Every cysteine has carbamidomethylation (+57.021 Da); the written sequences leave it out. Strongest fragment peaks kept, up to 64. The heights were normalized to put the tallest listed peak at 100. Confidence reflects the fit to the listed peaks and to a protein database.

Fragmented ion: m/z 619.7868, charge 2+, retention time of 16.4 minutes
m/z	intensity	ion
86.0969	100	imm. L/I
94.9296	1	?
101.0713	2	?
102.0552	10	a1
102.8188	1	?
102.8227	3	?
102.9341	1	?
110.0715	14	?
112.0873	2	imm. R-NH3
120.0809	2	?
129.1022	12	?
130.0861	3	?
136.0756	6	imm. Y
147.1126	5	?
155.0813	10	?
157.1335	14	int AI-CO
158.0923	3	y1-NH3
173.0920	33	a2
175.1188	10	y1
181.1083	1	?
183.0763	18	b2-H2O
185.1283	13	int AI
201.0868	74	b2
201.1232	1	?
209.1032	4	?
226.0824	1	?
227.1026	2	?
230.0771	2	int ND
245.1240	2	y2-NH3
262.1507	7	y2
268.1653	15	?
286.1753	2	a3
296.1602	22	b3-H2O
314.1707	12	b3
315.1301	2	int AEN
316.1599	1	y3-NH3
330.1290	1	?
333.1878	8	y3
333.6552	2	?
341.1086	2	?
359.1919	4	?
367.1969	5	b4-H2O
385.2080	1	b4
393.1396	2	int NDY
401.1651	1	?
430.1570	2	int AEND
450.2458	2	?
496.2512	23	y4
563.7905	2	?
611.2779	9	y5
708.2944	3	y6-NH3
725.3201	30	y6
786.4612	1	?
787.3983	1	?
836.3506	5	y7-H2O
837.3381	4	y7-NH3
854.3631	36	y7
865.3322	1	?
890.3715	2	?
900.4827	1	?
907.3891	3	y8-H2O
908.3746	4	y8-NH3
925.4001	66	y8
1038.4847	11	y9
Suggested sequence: EAIAENDYASR
Conf.: 0.99
Modifications: none; Precursor mass error: +1.3 ppm; Share of listed intensity explained: 84%; Cleavages seen: 9 of 10; Source protein: LL-diaminopimelate aminotransferase (dapL, O26158); Location: 83-93; Protein's organism: Methanothermobacter thermautotrophicus; Precursor neutral mass: 1237.559 Da; Residues the ladder does not order: E1-A2

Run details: Proteins were proteolysed with trypsin. Peptides were fragmented with HCD and the spectra were recorded on Q Exactive.